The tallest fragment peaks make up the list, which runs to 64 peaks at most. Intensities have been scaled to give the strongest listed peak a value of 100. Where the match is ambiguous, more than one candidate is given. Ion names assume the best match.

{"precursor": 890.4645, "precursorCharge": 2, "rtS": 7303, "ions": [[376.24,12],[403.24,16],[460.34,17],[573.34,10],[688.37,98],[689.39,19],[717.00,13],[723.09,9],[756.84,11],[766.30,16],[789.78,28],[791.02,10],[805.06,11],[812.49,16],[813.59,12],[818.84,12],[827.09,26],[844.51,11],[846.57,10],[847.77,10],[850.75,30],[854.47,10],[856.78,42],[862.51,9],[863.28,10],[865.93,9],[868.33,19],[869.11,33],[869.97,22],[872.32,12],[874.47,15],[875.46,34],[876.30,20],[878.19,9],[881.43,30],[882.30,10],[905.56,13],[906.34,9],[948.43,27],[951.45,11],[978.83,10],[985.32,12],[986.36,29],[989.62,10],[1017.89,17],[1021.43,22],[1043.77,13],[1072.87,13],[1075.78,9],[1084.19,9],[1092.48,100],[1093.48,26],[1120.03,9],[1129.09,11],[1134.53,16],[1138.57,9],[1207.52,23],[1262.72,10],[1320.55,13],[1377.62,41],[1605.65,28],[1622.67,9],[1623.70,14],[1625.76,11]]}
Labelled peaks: {"1092.48": "y8", "688.37": "b4", "1377.62": "b9", "881.43": "precursor-H2O^2", "1605.65": "b11", "1093.48": "y8 M+1", "1207.52": "y9", "1021.43": "b6", "689.39": "b4 M+1", "460.34": "b2", "403.24": "y3", "1134.53": "b7", "874.47": "b5", "1320.55": "y10", "1262.72": "b8", "573.34": "b3"}
Candidate sequences:
1) [TMT6plex]-TELDWFLQDLDR [99%]
Modifications: a TMT 6/10/11-plex tag on the N-terminus | Calculated monoisotopic mass: 1778.9042 Da | Matched intensity: 40% | Bond coverage: 9 of 11 | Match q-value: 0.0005 | Protein: E3 ubiquitin-protein ligase TTC3 (Ttc3, O88196) | Taxon: Mus musculus | Neutral mass: 1778.914 Da

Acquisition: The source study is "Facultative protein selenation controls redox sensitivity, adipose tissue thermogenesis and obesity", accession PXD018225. Source species: Mus musculus. The proteins underwent trypsin digestion. These are CID spectra acquired on LTQ Orbitrap Velos. MS2 resolution: low (0.5 m/z tolerance).